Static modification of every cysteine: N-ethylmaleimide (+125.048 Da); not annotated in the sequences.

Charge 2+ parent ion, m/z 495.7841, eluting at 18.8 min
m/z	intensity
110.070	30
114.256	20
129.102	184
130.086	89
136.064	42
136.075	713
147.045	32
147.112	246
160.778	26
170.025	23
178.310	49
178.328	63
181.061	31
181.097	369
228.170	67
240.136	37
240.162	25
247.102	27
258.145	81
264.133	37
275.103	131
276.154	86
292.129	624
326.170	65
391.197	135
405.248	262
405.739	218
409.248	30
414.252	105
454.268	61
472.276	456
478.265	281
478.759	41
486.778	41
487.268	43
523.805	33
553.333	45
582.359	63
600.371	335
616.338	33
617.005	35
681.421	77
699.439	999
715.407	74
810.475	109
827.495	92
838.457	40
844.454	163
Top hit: YQVKPVEK
Match confidence: 99%
Alternative assignments: none in contention
PTMs: none; Formula: C46H75N11O13; Calculated monoisotopic mass: 989.5546 Da; Matched intensity: 81%; Bonds covered: 7 of 7; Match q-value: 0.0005; Neutral mass: 989.554 Da; Stretches of unproven order: none
Annotated peaks: 147.112 y1, 276.154 y2, 472.276 y4, 600.371 y5, 699.439 y6, 827.495 y7, 414.252 y7 2+, 292.129 b2, 391.197 b3, 616.338 b5, 715.407 b6, 844.454 b7, 129.102 y1-H2O, 130.086 y1-NH3, 258.145 y2-H2O, 454.268 y4-H2O, 582.359 y5-H2O, 681.421 y6-H2O, 810.475 y7-NH3, 405.248 y7-H2O 2+, 405.739 y7-NH3 2+, 275.103 b2-NH3, 264.133 a2, 486.778 prec-H2O 2+, 487.268 prec-NH3 2+, 228.170 int(VK), 326.170 int(PVE), 136.075 imm Y

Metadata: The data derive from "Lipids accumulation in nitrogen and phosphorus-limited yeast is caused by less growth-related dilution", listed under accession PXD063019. Species in the dataset: Yarrowia lipolytica and Rhodotorula toruloides. Sample conditions: strain: IFO0880; material: cells; method: label-free data-dependent acquisition, Orbitrap Fusion Lumos. Cleaved with trypsin. Fragmented by HCD.